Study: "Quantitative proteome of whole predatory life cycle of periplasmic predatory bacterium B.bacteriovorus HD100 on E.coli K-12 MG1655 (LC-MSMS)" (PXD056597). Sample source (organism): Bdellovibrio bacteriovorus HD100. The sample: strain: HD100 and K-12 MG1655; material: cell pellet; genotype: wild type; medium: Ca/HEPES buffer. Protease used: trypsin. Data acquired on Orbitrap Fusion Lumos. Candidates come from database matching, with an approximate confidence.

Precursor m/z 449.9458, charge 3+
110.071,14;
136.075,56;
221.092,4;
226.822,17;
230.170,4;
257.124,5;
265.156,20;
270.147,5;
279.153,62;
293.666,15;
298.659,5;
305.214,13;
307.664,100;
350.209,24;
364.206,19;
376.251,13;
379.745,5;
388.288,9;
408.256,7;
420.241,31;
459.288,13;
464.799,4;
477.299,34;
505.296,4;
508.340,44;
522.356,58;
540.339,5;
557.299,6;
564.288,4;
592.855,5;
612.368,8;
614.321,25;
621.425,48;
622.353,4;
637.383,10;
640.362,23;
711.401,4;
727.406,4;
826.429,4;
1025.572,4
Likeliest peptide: (tmtpro)-DHGLVAK(tmtpro)
Conf.: 0.98
Mods: a TMTpro tag on the N-terminus and a TMTpro tag on K7 | Elemental formula: C48[13C]14H104N12[15N]4O16 | Theoretical neutral mass: 1346.8167 Da | Explained intensity: 53% | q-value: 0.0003 | Protein: Dihydroflavonol-4-reductase (dfrA, Q6MRE5) | Location: 324-330 | Taxon: Bdellovibrio bacteriovorus | Stretches of unproven order: A6-K7
Identified fragments:
110.071  imm H
270.147  b2-H2O++
279.153  b2++
298.659  b3-H2O++
305.214  whole tag
307.664  b3++
364.206  b4++
420.241  b1+
464.799  y6++
522.356  y2+
557.299  b2+
614.321  b3+
621.425  y3+
727.406  b4+